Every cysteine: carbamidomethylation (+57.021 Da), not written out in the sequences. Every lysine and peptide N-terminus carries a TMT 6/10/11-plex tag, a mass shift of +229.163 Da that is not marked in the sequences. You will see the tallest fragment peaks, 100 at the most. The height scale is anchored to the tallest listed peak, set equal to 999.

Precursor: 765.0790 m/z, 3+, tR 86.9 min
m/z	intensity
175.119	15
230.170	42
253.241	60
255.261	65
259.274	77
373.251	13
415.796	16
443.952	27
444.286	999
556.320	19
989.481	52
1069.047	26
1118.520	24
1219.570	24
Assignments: y1 +R 175.12, y5 556.32, y10 989.48, y11 +E 1118.52, y12 +T 1219.57, b3(2+) +KAS 373.25, whole tag 230.17
Putative peptide: KASISETEGGSTMGPNLR (90%)
Chemical formula: C90[13C]8H167N25[15N]2O33S
Monoisotopic mass: 2292.2149 Da
Intensity explained: 13%
Cleavages seen: 6 of 17
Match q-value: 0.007
Protein's organism: Mytilus galloprovincialis
Neutral mass: 2292.215 Da
Order taken from the database: K1-S3, I4-E6, G9-M13, G14-L17

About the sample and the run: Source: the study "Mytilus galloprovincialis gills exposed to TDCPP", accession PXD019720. The sample under study is from Mytilus galloprovincialis. Sample conditions: run type: fraction series; material: gills; mixed conditions: control, solvent control (acetone) and TDCPP 10 µg/L at 7 and 28 days; extract: high pH reversed-phase peptide fraction; fraction: fraction 5. The digestion used trypsin. For these measurements the instrument was LTQ Orbitrap Elite.